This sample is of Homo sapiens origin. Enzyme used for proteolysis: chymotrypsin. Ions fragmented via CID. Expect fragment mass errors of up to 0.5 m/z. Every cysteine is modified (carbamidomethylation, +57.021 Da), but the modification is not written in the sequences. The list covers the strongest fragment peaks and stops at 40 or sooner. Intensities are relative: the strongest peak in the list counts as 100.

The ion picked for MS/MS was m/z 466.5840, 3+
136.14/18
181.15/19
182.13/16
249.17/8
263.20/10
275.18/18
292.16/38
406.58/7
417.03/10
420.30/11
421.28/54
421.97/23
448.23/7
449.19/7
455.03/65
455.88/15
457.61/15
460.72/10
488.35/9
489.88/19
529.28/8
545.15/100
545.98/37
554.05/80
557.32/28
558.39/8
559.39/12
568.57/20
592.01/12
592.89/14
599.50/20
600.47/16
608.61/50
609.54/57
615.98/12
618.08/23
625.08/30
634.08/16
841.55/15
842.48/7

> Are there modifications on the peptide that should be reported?
No, none.

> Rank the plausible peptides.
{"YQQHPGKAPKLM": "99%"}

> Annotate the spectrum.
Y immonium 136.14
y7+++ 249.17
y2+ 263.20
b2-NH3+ 275.18
b2+ 292.16
b11+++ 417.03
b3+ or b7++ 420.30
y8++ 421.28
precursor-H2O+++ 460.72
y4+ 488.35
y9++ 489.88
a4+ 529.28
y10++ 554.05
b4+ 557.32
b4+ 13C 558.39
y5+ 559.39
b10++ 568.57
b11-H2O++ 615.98
y11++ 618.08
b11++ 625.08
y8+ 841.55
y8+ 13C 842.48

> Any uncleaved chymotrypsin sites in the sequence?
2 in total, after Y1 and L11.

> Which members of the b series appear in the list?
b2, b4, b10 and b11.

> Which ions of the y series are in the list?
y2, y4, y5, y7, y8, y9, y10 and y11.

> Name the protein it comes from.
Immunoglobulin lambda variable 2-8 (IGLV2-8, P01709), residues 57 to 68; it is shared, with other genes numbering 3.